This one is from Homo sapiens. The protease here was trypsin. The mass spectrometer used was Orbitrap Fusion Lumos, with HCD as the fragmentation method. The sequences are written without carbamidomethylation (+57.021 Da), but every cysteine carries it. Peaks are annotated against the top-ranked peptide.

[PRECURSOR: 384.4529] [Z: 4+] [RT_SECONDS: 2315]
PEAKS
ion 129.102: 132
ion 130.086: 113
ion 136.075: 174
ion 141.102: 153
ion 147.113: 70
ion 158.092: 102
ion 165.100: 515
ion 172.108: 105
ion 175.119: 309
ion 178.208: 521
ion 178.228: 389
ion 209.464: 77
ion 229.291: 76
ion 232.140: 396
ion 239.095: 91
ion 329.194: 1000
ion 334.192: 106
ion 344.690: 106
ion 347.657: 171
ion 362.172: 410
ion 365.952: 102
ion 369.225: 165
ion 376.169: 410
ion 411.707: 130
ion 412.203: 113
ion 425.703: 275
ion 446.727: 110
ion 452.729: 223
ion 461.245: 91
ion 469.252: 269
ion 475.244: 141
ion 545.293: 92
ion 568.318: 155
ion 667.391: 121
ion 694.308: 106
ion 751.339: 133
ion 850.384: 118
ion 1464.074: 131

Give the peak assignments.
y1: 175.119
y2: 232.140
y3: 329.194
y3 2+: 165.100
b5: 751.339
b5 2+: 376.169
b6: 850.384
b6 2+: 425.703
b7 2+: 475.244
y1-NH3: 158.092
y5-H2O: 469.252
y6-H2O: 568.318
y7-H2O: 667.391
y7-H2O 2+: 334.192

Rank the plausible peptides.
K[+114.0429]NCPHVVVGTPGR (confidence 99%)

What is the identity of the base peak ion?
m/z 329.194 is identified as y3, representing the last 3 residues (PGR), charge 1+.

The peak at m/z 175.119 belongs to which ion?
Identity of m/z 175.119: y1 - the last residue (R), charge 1+.

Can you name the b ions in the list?
b5, b6 and b7.